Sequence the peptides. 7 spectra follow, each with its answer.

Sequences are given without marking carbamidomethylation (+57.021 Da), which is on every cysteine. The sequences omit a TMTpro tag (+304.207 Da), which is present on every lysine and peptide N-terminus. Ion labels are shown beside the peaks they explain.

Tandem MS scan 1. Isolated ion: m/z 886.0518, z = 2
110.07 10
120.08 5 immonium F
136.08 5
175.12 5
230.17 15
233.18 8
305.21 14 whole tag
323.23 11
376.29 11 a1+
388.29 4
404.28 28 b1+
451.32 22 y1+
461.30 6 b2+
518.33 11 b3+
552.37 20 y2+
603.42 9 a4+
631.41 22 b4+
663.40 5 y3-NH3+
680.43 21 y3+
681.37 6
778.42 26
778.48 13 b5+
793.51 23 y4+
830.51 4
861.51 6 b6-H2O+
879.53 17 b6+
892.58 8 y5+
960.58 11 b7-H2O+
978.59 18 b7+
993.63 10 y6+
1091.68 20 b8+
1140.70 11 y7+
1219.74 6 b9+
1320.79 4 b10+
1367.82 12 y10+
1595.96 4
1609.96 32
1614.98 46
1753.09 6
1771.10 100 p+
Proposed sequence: VGGIFTVIQTK
Posterior probability: 99%
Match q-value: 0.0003

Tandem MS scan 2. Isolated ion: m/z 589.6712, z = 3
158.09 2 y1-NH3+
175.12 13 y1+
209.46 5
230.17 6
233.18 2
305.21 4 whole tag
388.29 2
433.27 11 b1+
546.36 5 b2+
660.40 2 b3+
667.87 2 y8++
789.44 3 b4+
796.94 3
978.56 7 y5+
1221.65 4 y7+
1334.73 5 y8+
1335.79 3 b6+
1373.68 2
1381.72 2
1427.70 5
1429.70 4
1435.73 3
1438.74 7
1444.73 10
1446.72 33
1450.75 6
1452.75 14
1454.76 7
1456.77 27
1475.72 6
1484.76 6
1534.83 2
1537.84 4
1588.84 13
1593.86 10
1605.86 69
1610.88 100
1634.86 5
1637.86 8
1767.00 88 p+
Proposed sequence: QLNENKQER
Posterior probability: 90%
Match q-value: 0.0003

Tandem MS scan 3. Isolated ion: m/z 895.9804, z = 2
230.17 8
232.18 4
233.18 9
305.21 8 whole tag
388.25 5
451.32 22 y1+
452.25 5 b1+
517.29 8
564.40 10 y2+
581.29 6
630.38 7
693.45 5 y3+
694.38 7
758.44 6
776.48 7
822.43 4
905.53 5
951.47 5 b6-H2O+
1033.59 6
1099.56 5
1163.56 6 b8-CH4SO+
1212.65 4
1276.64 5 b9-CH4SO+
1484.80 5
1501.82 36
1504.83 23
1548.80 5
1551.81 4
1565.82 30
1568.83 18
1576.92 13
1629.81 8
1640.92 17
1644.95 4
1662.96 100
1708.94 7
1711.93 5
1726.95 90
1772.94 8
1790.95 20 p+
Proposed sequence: M[Oxidation]M[Oxidation]GLAEEEIK
Posterior probability: 90%
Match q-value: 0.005

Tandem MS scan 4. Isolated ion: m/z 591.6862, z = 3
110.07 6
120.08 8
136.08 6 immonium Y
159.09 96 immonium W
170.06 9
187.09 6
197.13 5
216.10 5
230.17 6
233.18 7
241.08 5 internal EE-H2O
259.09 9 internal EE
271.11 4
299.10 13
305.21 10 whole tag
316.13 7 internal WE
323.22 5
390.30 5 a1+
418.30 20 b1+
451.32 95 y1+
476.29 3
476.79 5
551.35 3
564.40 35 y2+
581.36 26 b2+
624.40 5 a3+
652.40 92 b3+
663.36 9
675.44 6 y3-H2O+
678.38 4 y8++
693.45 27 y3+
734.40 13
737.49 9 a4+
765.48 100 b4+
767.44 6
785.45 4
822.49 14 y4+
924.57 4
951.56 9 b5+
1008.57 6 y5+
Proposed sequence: LYALWEELK
Posterior probability: 99%
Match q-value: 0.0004

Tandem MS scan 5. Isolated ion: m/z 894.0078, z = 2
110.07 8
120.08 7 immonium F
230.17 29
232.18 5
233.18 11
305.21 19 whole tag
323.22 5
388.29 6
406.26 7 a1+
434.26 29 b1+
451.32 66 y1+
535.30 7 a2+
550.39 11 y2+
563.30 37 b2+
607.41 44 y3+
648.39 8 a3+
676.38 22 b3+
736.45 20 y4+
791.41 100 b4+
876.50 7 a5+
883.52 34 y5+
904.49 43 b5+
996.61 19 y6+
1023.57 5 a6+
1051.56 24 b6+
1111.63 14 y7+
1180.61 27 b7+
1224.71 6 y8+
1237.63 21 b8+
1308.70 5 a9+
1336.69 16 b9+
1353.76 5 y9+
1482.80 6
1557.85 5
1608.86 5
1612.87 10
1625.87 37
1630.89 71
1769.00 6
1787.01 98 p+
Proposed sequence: EEIDIFEGVK
Posterior probability: 99%
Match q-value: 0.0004

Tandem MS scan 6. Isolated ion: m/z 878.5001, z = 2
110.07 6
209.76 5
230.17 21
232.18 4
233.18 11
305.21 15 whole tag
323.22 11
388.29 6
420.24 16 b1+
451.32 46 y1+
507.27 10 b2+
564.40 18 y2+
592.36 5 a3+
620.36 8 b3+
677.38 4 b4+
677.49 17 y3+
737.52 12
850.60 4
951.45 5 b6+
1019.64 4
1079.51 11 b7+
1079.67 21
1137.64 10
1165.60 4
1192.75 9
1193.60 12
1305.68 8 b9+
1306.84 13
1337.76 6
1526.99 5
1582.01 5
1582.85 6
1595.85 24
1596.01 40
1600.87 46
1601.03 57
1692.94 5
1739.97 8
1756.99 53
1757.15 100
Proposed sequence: DSIGNCQLLK
Posterior probability: 99%
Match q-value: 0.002

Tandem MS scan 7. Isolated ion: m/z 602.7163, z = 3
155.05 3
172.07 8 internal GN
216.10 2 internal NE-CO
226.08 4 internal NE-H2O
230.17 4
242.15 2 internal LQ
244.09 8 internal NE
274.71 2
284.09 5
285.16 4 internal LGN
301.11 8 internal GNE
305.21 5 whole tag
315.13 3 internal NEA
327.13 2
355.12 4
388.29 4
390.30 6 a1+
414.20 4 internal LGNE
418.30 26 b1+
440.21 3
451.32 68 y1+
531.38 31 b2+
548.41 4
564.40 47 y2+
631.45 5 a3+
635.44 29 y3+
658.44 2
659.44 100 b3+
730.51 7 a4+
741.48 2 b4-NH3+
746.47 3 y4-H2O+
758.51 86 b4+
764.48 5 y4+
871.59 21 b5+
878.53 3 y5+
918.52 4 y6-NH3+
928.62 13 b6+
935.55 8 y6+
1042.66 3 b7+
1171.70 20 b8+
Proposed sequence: ILQVLGNEALK
Posterior probability: 99%
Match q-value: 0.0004

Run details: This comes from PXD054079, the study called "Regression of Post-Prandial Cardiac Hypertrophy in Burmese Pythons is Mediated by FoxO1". The biological source of the sample is Python bivittatus. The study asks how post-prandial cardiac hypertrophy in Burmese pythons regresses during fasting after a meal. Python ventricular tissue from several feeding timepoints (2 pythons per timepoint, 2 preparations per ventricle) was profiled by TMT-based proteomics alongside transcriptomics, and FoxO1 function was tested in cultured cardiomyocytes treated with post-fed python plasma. Digestion of the proteins employed trypsin. Spectra were acquired on Q Exactive HF-X. Peaks come from MaxQuant's processed lists, in which most multiply charged fragments are given as 1+.